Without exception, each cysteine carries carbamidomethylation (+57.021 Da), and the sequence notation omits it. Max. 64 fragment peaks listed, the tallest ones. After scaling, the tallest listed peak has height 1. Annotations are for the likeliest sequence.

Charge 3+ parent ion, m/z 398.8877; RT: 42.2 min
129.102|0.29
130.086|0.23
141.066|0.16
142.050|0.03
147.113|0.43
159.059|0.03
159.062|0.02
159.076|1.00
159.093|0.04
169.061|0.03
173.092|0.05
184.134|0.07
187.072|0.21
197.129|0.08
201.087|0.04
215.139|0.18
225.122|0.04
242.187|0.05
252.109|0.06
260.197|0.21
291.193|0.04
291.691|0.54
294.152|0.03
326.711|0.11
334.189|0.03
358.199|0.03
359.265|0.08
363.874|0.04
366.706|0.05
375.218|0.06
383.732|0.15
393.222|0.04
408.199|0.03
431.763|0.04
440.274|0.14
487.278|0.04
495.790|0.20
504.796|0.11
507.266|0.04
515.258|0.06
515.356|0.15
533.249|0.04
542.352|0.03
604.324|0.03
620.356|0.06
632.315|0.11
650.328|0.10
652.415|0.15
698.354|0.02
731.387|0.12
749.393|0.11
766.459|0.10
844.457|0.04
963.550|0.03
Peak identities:
147.113	y1 +K
260.197	y2 +L
359.265	y3 +V
515.356	y5 +GV
652.415	y6 +H
326.711	y6^2
766.459	y7 +N
383.732	y7^2
440.274	y8^2 +I
504.796	y9^2 +E
187.072	b2 +DA
129.102	y1-H2O
130.086	y1-NH3
242.187	y2-H2O
375.218	y7-NH3^2
431.763	y8-NH3^2
495.790	y9-H2O^2
169.061	b2-H2O
159.076	a2
173.092	int(AE-CO)
201.087	int(AE)
252.109	int(NH)
393.222	int(HGVV)
408.199	int(NHGV)
Top hit: DAEINHGVVLK
Estimated confidence: very strong
Other contenders: none
PTMs: none
Chemical formula: C52H87N15O17
Matched intensity: 64%
Backbone bonds with an ion: 8 of 10
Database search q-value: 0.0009
From protein: Eukaryotic translation initiation factor 3 subunit C (RvY_03405, A0A1D1UXC4)
Protein positions: 293-303
Neutral mass: 1193.641 Da

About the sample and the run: The study covers Ramazzottius varieornatus and Hypsibius exemplaris. Two tardigrade species with different desiccation tolerance were compared by proteomics of their isolated storage cells, aiming to identify protein differences that could explain the tolerance disparity. Storage cells were isolated from starved adult animals of each species. Experimental condition: material: storage cells; treatment: starved 48 h. Protein digestion was performed with trypsin. Mass spectrometer Orbitrap Exploris 480, fragmentation HCD.